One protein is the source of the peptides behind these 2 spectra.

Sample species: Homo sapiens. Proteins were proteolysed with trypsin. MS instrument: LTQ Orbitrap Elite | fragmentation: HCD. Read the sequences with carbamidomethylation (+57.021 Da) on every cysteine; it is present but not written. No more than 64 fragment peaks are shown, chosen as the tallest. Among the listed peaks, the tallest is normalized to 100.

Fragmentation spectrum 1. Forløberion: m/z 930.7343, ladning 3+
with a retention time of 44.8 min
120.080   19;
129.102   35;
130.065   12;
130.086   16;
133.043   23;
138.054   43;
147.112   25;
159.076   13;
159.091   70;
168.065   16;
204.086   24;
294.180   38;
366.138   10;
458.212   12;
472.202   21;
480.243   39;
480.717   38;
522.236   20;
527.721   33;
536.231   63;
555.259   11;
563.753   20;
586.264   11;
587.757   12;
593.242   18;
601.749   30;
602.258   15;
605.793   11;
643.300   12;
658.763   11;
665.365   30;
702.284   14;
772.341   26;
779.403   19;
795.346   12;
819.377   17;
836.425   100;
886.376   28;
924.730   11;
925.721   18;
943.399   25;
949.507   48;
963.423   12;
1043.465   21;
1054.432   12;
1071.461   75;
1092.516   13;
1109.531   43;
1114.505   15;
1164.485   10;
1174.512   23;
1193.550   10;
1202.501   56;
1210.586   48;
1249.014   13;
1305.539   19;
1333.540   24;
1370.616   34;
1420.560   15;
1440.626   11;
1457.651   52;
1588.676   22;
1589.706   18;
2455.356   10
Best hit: WDRQGENGQMMSCTCLGNGKGEFK [0.98]
Assignments: 147.11: y1, 294.18: y2, 480.24: y4, 665.37: y6, 779.40: y7, 836.43: y8, 949.51: y9, 1109.53: y10, 1210.59: y11, 605.79: y11²⁺, 1370.62: y12, 1457.65: y13, 1588.68: y14, 458.21: b3, 586.26: b4, 643.30: b5, 772.34: b6, 886.38: b7, 943.40: b8, 472.20: b8²⁺, 1071.46: b9, 536.23: b9²⁺, 1202.50: b10, 601.75: b10²⁺, 1333.54: b11, 1420.56: b12, 1249.01: b22²⁺, 129.10: y1-H2O, 130.09: y1-NH3, 1092.52: y10-NH3, 1193.55: y11-NH3, 1440.63: y13-NH3, 1054.43: b9-NH3, 527.72: b9-NH3²⁺, 593.24: b10-NH3²⁺, 658.76: b11-NH3²⁺, 702.28: b12-NH3²⁺, 1043.47: a9, 1305.54: a11, 924.73: precursor-H2O³⁺, 120.08: imm F, 133.04: imm C(cam), 159.09: imm W

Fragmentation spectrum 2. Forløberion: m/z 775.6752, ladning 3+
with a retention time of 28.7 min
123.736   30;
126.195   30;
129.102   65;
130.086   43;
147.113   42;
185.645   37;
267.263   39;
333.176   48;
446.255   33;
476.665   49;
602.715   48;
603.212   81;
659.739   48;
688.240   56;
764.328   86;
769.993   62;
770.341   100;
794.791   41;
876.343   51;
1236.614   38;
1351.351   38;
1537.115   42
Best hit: CDSSRWCHDNGVNYKIGEK [0.99]
Assignments: 147.11: y1, 333.18: y3, 446.26: y4, 1236.61: y11, 476.67: b7²⁺, 602.72: b9²⁺, 659.74: b10²⁺, 688.24: b11²⁺, 794.79: b13²⁺, 876.34: b14²⁺, 129.10: y1-H2O, 130.09: y1-NH3, 769.99: precursor-NH3³⁺

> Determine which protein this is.
Fibronectin (FN1, P02751).